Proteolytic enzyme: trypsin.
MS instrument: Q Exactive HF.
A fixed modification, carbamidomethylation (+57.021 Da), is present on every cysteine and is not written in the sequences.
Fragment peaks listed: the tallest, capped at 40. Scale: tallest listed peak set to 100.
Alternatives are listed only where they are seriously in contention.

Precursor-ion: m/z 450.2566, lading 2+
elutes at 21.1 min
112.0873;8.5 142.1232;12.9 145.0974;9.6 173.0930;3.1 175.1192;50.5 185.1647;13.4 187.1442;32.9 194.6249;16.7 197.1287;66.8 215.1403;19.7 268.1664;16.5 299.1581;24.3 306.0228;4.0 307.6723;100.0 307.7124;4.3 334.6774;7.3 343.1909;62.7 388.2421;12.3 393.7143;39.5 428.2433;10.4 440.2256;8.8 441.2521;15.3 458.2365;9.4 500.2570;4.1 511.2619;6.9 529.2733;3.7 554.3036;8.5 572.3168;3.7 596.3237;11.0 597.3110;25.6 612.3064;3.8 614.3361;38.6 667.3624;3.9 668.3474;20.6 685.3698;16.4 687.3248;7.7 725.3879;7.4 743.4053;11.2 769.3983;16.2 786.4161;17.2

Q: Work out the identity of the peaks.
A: y1 175.1192, y3 388.2421, y5 614.3361, y5²⁺ 307.6723, y6 685.3698, y6²⁺ 343.1909, y7 786.4161, y7²⁺ 393.7143, b2 215.1403, b7 725.3879, y4-NH3 500.2570, y5-H2O 596.3237, y5-NH3 597.3110, y5-NH3²⁺ 299.1581, y6-H2O 667.3624, y6-NH3 668.3474, y6-NH3²⁺ 334.6774, y7-NH3 769.3983, b2-H2O 197.1287, b3-H2O 268.1664, a2 187.1442, parent-H2O²⁺ 441.2521, int(TA-CO) 145.0974, int(TA) 173.0930, int(PEGR) 440.2256, imm R-NH3 112.0873

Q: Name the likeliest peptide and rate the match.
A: {"ITAPEGRR": "99%"}

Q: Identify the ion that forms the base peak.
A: m/z 307.6723: y5²⁺, the last 5 residues (PEGRR), charge 2+.

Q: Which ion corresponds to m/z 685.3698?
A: For m/z 685.3698, the assignment is y6: the last 6 residues (APEGRR), charge 1+.